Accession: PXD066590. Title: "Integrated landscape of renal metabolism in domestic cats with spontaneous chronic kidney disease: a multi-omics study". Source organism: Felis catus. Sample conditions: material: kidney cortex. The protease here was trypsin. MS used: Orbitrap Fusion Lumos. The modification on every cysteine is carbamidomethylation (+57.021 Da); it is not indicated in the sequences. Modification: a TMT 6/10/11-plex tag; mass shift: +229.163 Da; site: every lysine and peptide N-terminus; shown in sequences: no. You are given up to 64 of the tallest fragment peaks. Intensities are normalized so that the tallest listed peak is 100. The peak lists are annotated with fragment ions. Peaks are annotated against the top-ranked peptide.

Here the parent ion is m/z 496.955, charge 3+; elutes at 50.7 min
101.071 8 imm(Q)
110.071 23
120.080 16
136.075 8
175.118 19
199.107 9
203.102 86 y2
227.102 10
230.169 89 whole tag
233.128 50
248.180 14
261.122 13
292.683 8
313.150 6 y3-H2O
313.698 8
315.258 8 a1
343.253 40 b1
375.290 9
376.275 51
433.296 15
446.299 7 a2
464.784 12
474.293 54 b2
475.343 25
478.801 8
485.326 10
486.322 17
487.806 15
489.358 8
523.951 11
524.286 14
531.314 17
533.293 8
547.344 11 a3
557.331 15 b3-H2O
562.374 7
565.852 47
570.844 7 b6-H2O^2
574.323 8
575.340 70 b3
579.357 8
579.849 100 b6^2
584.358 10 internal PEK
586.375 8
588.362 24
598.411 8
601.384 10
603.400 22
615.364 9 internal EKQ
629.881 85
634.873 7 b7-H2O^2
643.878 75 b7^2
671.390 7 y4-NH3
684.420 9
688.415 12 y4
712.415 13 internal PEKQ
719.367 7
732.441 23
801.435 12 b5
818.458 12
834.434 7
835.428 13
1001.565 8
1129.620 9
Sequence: LMTPEKQPS
Confidence in the match: high, 98%
PTMs: only the fixed ones
Elemental formula: C60[13C]8H115N13[15N]2O19S
Intensity explained: 48%
Bonds covered: 6 of 8
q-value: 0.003
Taxon: Felis catus
Measured neutral mass: 1487.843 Da
Residues the ladder does not order: P4-E5, P8-S9